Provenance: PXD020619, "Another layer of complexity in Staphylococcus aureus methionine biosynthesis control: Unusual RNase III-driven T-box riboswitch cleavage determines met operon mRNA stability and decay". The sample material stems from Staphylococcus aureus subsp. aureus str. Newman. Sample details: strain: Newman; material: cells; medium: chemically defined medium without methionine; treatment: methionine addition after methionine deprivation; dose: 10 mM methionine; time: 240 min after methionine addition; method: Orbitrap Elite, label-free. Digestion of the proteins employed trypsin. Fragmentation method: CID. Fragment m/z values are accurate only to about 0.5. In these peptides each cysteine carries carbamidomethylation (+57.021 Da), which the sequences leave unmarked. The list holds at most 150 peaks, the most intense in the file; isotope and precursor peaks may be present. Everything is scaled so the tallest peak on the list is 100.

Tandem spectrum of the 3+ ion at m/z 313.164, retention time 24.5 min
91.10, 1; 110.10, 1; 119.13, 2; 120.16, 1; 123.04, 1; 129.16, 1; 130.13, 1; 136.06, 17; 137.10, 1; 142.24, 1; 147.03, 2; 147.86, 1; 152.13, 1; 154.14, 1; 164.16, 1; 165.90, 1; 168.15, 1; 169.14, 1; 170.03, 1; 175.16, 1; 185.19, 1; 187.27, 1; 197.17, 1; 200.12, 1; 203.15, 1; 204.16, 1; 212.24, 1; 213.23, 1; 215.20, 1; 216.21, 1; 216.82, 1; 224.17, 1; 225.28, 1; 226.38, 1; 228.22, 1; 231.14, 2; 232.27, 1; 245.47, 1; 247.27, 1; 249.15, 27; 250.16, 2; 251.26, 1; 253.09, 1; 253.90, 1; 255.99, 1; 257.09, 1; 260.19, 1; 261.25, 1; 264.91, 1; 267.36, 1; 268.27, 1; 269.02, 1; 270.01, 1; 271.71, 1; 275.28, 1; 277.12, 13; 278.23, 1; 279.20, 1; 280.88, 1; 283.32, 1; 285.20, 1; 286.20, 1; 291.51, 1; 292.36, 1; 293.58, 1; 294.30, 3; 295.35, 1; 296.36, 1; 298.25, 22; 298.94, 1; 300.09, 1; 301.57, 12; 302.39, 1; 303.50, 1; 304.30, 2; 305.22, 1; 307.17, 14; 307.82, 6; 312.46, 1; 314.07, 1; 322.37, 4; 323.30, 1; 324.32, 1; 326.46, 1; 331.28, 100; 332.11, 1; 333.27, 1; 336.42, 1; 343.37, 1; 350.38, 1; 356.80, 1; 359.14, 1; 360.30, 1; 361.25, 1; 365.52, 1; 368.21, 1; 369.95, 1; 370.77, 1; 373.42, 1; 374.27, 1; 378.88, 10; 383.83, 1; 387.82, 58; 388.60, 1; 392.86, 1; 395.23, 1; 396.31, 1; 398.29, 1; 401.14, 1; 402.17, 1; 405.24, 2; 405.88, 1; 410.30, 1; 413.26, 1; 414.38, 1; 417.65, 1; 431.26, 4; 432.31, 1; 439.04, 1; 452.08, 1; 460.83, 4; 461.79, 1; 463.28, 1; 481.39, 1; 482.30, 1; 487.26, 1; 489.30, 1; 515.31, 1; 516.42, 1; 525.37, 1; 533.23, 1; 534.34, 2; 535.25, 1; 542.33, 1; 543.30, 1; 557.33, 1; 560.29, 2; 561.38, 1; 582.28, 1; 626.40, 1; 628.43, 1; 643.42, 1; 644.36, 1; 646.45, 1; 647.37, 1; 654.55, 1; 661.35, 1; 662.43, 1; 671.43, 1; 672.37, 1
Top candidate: YLTEHFK
Certainty: 99%
Modified residues: none; Elemental formula: C45H64N10O12; Calculated mass: 936.4705 Da; Intensity explained: 70%; Backbone bonds with an ion: 6 of 6; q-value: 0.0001; Measured neutral mass: 936.470 Da
Peak annotations:
- 136.06: Imm-Y
- 147.03: y1
- 249.15: a2
- 277.12: b2
- 294.30: y2
- 307.17: precursor-H2O^3
- 331.28: y5^2
- 378.88: y6-H2O^2
- 387.82: y6^2
- 431.26: y3
- 432.31: y3+i
- 560.29: y4
- 561.38: y4+i